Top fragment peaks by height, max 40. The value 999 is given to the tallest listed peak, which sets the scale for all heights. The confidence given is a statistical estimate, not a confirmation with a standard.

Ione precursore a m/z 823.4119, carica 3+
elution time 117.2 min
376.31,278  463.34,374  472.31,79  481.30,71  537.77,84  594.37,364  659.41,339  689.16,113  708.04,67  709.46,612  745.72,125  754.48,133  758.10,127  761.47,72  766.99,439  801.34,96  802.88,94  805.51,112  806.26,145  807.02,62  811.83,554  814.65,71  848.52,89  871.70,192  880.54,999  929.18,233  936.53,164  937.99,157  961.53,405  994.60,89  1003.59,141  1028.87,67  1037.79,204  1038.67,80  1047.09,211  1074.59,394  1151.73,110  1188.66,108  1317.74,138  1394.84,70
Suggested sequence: [TMT6plex]-NAADC[Carbamidomethyl]SILNENTNLDMSK[TMT6plex]
Probability: 99%
Elemental formula: C95[13C]8H172N26[15N]2O37S2; Error: +2.0 ppm; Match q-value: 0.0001; Organism: Homo sapiens; Observed mass: 2467.214 Da; Order not shown by the fragments: N1-C5, N11-T12, N13-L14
Fragment assignments:
376.31 y_1
463.34 y_2
594.37 y_3
709.46 y_4
936.53 y_6
1151.73 y_8
1394.84 y_10
754.48 y_11^2
761.47 b_5
848.52 b_6
961.53 b_7
481.30 b_7^2
1074.59 b_8
1188.66 b_9
1317.74 b_10
659.41 b_10^2
766.99 b_12^2
880.54 b_14^2
937.99 b_15^2
1003.59 b_16^2
1047.09 b_17^2
805.51 y_5-NH3
758.10 b_12-H2O^2
871.70 b_14-H2O^2
929.18 b_15-H2O^2
994.60 b_16-H2O^2
1037.79 y_7 or b_17-H2O^2

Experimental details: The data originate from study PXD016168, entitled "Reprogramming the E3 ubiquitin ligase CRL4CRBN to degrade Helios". Material from Homo sapiens was analysed. Sample details: run type: fraction series; strain: Jurkat; material: cells; health: T-cell acute lymphoblastic leukemia cell line; time: 4 hours; tmt channels: vehicle (DMSO) x3, ALV1 1 µM, ALV2 1 µM; fraction: 19. Digestion enzyme: trypsin. The measurements used Orbitrap Fusion Lumos as the mass spectrometer and CID for fragmentation. The fragment scans are low resolution (about ±0.5 m/z).